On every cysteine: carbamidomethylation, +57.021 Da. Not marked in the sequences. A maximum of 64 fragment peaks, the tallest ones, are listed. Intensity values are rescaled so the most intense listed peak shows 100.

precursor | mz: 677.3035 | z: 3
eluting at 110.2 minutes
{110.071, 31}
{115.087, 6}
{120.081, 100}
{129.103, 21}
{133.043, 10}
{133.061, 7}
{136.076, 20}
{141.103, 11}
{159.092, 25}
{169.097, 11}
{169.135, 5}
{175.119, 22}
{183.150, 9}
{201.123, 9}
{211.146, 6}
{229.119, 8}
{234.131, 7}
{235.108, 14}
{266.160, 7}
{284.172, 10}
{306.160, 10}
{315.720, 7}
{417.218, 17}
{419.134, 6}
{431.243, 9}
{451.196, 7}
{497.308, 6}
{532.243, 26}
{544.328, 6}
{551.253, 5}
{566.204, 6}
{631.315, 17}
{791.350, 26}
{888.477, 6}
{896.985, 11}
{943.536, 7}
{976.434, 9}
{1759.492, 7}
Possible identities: {"FSDTDLLDFGQCVDQNR": "secure"}
Monoisotopic mass: 2028.8847 Da
Matched intensity: 51%
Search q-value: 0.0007
Protein's organism: Homo sapiens
Measured neutral mass: 2028.889 Da
Residues the ladder does not order: F1-S2, D3-D5, L6-F9, G10-Q11, Q15-N16
Peak labels: 120.081 -> Imm-F; 133.043 -> Imm-C(cam); 175.119 -> y1; 201.123 -> internal DL-CO; 229.119 -> internal DL; 235.108 -> b2; 417.218 -> y3; 451.196 -> y7-H2O++; 532.243 -> y4; 566.204 -> b5; 631.315 -> y5; 791.350 -> y6; 976.434 -> y8

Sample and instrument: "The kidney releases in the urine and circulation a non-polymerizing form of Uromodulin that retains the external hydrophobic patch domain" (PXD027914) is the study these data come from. The sample material stems from Homo sapiens. Sample conditions: material: urine; method: Orbitrap Exploris 480, FAIMS 3 compensation voltages, 180 min gradient. The protease here was trypsin. Method used for fragmentation: HCD.